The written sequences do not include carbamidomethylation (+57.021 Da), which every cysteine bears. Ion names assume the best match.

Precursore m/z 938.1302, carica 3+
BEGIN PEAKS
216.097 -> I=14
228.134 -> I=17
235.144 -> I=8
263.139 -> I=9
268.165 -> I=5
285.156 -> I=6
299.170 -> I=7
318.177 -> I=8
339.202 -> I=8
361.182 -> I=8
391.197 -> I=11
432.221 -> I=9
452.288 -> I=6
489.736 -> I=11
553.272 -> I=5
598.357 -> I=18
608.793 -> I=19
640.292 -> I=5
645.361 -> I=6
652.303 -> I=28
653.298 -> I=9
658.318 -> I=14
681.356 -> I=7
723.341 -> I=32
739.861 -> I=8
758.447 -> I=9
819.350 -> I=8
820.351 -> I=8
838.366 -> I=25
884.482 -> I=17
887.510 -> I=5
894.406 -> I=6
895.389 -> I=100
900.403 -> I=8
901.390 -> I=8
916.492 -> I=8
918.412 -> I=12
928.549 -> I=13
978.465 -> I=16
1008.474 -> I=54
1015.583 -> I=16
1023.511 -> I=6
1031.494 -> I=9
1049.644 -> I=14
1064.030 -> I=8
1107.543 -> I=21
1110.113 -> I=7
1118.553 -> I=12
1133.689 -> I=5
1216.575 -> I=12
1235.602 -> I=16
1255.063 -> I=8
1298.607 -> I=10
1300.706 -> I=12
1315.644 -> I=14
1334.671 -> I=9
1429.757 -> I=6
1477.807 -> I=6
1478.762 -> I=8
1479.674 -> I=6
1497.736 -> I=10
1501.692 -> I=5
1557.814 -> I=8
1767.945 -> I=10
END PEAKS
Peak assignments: 361.182 = y3 +GER, 432.221 = y4 +A, 652.303 = y6 +GY, 723.341 = y7 +A, 838.366 = y8 +N(+0.98), 895.389 = y9 +G, 1008.474 = y10 +L, 1107.543 = y11 +V, 1235.602 = y12 +Q, 1334.671 = y13 +V, 1497.736 = y14 +Y, 216.097 = b2 +NT, 819.350 = b8, 918.412 = b9 +V, 1031.494 = b10 +I, 1216.575 = b12 +NA, 1315.644 = b13 +V, 820.351 = y8-18, 900.403 = b9-18, 901.390 = b9-17, 1298.607 = b13-17, 228.134 = internal-IN, 235.144 = internal-VY-28, 263.139 = internal-VY, 285.156 = internal-NAV, 299.170 = internal-QAV, 391.197 = internal-YVQ
Putative IDs: {"NTESSTQAVINAVYVQVLGN(+0.98)AGYAGER": 0.99}
Molecular formula: C120H190N34O44
Bonds covered: 16 of 26
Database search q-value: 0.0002
Precursor neutral mass: 2811.369 Da
Stretches of unproven order: N1-T2, E3-A8, N11-A12, G22-Y23, G25-R27

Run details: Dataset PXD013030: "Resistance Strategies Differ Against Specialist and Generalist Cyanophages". The sample: organism: Synechococcus; treatment: cyanophage infection. The proteins underwent trypsin digestion. The measurements used Q Exactive as the mass spectrometer and HCD for fragmentation.